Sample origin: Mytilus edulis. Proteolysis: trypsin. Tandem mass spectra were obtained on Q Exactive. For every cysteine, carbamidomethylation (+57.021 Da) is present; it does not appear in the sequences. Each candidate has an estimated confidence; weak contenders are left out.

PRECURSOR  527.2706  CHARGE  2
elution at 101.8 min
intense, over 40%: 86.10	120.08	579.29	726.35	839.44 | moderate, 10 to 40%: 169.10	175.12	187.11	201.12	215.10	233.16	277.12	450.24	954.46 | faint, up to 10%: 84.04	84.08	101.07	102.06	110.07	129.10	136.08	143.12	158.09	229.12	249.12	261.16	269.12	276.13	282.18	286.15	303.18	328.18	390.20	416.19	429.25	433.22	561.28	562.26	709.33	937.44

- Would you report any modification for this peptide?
  No.

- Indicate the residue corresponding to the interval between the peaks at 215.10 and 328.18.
  Observed 113.08, residue mass 113.08, matched to leucine or isoleucine (L/I).

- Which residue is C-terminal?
  Arginine (R)

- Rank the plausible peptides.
  - VDLFEFQR	99%

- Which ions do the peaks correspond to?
  84.04	E-H2O immonium
86.10	L/I immonium
101.07	Q immonium
102.06	E immonium
120.08	F immonium
158.09	y1-NH3+
175.12	y1+
187.11	a2+
201.12	DL-CO internal
215.10	b2+
229.12	DL internal
233.16	LF-CO internal
249.12	FE-CO internal
261.16	LF internal
276.13	FQ internal
277.12	FE internal
286.15	y2-NH3+
303.18	y2+
328.18	b3+
390.20	LFE internal
433.22	y3-NH3+
450.24	y3+
561.28	y4-H2O+
562.26	y4-NH3+
579.29	y4+
709.33	y5-NH3+
726.35	y5+
839.44	y6+
937.44	y7-NH3+
954.46	y7+

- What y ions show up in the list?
  y1, y2, y3, y4, y5, y6 and y7.

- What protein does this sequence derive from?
  FBXL2_20 (MEDL_15824, A0A8S3R368), residues 73 to 80.